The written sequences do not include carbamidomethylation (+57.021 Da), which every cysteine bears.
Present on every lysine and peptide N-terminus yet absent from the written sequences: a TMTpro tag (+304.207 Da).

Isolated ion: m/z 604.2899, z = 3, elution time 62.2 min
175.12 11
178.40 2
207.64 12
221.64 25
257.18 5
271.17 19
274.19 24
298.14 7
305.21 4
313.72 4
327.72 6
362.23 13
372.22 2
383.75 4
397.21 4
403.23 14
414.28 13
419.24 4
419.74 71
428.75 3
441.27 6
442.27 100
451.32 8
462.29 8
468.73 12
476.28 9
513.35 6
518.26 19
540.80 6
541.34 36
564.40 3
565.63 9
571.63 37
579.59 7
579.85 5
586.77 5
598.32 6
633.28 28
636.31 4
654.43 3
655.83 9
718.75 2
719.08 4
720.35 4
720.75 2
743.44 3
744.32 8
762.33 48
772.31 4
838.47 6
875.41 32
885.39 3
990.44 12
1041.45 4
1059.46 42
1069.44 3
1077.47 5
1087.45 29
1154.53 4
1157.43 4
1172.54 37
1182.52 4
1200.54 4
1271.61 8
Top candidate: HVLS[+79.9663]DLEDDEVR
Confidence: 0.99
Monoisotopic mass: 1809.8471 Da | Bonds covered: 11 of 11 | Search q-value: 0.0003 | Organism: Homo sapiens | Neutral mass: 1809.848 Da | Order taken from the database: none
Fragment assignments:
- y1, 175.12
- b1(2+), 221.64
- b2(2+), 271.17
- y2, 274.19
- whole tag, 305.21
- b3(2+), 327.72
- b4-H3PO4(2+), 362.23
- y3, 403.23
- a1, 414.28
- b5-H3PO4(2+), 419.74
- b1, 442.27
- b5(2+), 468.73
- b6-H3PO4(2+), 476.28
- a2, 513.35
- y4, 518.26
- b7-H3PO4(2+), 540.80
- b2, 541.34
- p-H3PO4(3+), 571.63
- y10-H3PO4(2+), 586.77
- b8-H3PO4(2+), 598.32
- y5, 633.28
- y11-H3PO4(2+), 636.31
- b3, 654.43
- b9-H3PO4(2+), 655.83
- b10-H3PO4(2+), 720.35
- y6-H2O, 744.32
- y6, 762.33
- b5-H3PO4, 838.47
- y7, 875.41
- y8, 990.44
- y9-H3PO4, 1059.46
- y9, 1157.43
- y10-H3PO4, 1172.54
- y11-H3PO4, 1271.61

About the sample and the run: organism=Homo sapiens. The sample: extract: phosphopeptide enrichment (Fe-NTA). Protease: trypsin. The instrument in this experiment was Orbitrap Fusion Lumos; ions were fragmented by HCD.